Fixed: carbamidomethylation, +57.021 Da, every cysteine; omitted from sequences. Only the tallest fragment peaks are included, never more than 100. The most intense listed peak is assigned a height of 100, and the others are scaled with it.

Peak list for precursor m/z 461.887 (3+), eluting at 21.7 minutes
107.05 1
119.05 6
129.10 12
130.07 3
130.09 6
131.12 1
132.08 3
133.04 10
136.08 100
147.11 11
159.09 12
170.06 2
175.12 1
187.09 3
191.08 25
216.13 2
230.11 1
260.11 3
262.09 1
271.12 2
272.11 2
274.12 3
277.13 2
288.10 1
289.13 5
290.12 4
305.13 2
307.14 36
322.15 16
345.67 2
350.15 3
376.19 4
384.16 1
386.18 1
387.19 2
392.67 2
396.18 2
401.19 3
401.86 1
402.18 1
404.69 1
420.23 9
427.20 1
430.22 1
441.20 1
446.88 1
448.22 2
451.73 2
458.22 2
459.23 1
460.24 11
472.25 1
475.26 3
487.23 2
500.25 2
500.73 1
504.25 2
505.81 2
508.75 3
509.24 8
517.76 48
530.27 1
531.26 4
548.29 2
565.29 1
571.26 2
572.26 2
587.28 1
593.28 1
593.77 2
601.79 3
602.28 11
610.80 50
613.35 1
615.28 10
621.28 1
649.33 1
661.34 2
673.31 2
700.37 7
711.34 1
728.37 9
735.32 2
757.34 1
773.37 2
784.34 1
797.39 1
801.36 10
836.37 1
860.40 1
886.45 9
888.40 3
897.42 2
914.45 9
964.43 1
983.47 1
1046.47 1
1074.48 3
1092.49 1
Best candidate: YWDRNTQICK (99%)
Mods: only the fixed ones | Calculated mass: 1382.6401 Da | Bonds covered: 9 of 9 | Precursor neutral mass: 1382.639 Da | Residues whose order the peaks leave open: none
Marked peaks: 147.11 -> y1 +K; 307.14 -> y2 +C; 420.23 -> y3 +I; 548.29 -> y4 +Q; 649.33 -> y5 +T; 460.24 -> y7++ +RN; 517.76 -> y8++ +D; 610.80 -> y9++ +W; 350.15 -> b2 +YW; 621.28 -> b4 +DR; 735.32 -> b5 +N; 836.37 -> b6 +T; 964.43 -> b7 +Q; 129.10 -> y1-H2O; 130.09 -> y1-NH3; 289.13 -> y2-H2O; 290.12 -> y2-NH3; 530.27 -> y4-H2O; 531.26 -> y4-NH3; 451.73 -> y7-NH3++; 508.75 -> y8-H2O++; 509.24 -> y8-NH3++; 601.79 -> y9-H2O++; 602.28 -> y9-NH3++; 322.15 -> a2; 230.11 -> int TQ; 274.12 -> int IC; 386.18 -> int DRN; 402.18 -> int QIC; 458.22 -> int WDR; 487.23 -> int DRNT; 572.26 -> int WDRN; 133.04 -> immonium C(cam); 136.08 -> immonium Y; 159.09 -> immonium W

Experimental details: Experimental condition: run type: standard. Fragmentation: HCD. The peptides are synthetic standards.